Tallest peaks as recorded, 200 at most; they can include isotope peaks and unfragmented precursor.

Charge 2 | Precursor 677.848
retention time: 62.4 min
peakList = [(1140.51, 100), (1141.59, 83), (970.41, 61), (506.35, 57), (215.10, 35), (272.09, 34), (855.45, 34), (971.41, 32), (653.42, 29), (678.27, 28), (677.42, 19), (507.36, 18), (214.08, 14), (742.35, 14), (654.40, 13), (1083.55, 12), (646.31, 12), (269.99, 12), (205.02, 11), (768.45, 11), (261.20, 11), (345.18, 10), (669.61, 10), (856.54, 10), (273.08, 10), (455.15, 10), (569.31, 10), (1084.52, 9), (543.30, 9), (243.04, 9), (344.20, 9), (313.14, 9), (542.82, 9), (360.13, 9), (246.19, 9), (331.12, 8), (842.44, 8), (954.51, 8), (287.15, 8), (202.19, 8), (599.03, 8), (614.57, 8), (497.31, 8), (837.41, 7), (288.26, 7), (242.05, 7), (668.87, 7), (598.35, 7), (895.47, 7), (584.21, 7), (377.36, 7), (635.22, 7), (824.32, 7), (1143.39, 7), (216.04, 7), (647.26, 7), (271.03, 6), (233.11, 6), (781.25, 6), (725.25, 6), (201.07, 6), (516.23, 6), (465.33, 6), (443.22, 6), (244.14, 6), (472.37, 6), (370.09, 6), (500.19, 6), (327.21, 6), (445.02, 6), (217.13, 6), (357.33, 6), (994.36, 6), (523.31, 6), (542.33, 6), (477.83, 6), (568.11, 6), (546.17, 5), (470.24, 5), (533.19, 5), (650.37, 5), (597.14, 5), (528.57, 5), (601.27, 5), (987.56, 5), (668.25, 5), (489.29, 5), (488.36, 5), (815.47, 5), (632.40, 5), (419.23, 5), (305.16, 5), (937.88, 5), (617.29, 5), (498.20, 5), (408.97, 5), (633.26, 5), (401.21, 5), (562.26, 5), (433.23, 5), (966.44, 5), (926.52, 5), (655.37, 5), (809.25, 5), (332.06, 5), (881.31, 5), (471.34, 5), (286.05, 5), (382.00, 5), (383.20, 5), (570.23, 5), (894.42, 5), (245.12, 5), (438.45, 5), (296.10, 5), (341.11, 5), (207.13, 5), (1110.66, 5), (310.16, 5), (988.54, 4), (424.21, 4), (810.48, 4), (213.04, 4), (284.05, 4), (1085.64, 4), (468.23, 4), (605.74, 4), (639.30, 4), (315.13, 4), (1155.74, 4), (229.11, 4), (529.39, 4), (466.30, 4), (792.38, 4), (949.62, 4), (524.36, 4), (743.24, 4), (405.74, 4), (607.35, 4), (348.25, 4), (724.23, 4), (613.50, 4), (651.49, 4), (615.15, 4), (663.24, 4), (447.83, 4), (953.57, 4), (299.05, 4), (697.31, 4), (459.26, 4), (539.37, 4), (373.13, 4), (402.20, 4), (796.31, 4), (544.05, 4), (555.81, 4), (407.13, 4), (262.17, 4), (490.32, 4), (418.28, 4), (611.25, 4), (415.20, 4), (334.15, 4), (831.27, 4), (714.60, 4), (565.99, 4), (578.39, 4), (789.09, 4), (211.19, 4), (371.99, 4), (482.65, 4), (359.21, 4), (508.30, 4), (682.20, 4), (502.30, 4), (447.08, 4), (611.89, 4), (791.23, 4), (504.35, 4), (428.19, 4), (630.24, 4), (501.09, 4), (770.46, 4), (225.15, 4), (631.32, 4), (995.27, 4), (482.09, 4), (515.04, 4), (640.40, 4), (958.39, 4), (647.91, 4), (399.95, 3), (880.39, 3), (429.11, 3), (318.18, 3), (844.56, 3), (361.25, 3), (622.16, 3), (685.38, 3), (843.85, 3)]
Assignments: y2 +VK = 246.19, y4 +PY = 506.35, y5 +F = 653.42, y6 +D = 768.45, y7 +S = 855.45, y8 +D = 970.41, y9 +I = 1083.55, y10 +G = 1140.51, b2 +TI = 215.10, b3 +G = 272.09, b6-H2O = 569.31, y4 13C = 507.36, b6-H2O 13C = 570.23, y5 13C = 654.40, y7 13C = 856.54, y8 13C = 971.41, y9 13C = 1084.52, y10 13C = 1141.59
Best match: TIGIDSDFPYVK
P(correct): 99%
Modifications: none | Share of listed intensity explained: 36% | Cleavages seen: 8 of 11 | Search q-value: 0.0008 | Precursor neutral mass: 1353.681 Da | Order not fixed by the main ion series: T1-I2, P9-Y10, V11-K12

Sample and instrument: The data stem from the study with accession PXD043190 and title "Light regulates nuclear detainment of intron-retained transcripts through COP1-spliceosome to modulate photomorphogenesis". The analysed material came from Arabidopsis thaliana. The digest was prepared with trypsin. How were the spectra acquired? On Orbitrap Fusion, using HCD. Low-resolution MS/MS; allow 0.5 m/z on fragment masses.